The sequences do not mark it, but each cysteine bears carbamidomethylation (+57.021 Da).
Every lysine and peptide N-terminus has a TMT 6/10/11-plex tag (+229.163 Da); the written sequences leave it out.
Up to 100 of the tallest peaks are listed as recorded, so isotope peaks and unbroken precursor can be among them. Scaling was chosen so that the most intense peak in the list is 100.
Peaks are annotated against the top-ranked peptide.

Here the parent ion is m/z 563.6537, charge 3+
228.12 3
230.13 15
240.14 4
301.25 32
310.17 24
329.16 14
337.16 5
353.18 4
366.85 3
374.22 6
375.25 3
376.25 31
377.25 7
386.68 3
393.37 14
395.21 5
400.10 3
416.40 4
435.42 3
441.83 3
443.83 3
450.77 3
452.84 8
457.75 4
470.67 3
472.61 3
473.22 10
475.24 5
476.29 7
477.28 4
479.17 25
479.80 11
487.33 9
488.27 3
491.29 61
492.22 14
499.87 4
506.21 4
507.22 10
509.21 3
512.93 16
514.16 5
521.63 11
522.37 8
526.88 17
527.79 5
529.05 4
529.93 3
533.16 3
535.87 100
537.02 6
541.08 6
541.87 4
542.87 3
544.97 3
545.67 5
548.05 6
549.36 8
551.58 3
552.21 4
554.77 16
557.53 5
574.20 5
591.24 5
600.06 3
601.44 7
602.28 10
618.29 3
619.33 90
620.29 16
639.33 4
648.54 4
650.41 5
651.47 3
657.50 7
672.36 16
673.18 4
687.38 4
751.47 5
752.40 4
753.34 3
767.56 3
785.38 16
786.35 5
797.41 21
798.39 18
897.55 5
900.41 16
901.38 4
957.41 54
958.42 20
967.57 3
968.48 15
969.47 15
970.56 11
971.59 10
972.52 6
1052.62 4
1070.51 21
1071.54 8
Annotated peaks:
376.25: y1
491.29: y2
619.33: y3
310.17: y3++
395.21: y5++
452.84: y6++
301.25: b1
672.36: b4
785.38: b5
393.37: b5++
900.41: b6
957.41: b7
479.17: b7++
1070.51: b8
535.87: b8++
473.22: y2-H2O
602.28: y3-NH3
526.88: b8-H2O++
377.25: y1 M+1
492.22: y2 M+1
620.29: y3 M+1
673.18: b4 M+1
786.35: b5 M+1
901.38: b6 M+1
958.42: b7 M+1
1071.54: b8 M+1
Shortlist:
* AEELLDGIQDK (prob. 99%)
Modified residues: only the fixed ones
Elemental formula: C68[13C]8H127N15[15N]2O25
Mass error: -0.3 ppm
Explained intensity: 58%
Bond coverage: 8 of 10
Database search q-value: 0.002
Organism: Mus musculus
Neutral mass: 1687.939 Da

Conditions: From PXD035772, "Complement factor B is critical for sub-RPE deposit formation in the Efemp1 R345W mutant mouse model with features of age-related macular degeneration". Origin (species): Mus musculus. Proteins were subjected to digestion with trypsin. Mass spectrometer: Orbitrap Fusion Lumos. Fragmentation method: CID. Fragment masses are of low resolution, good to about 0.5 m/z.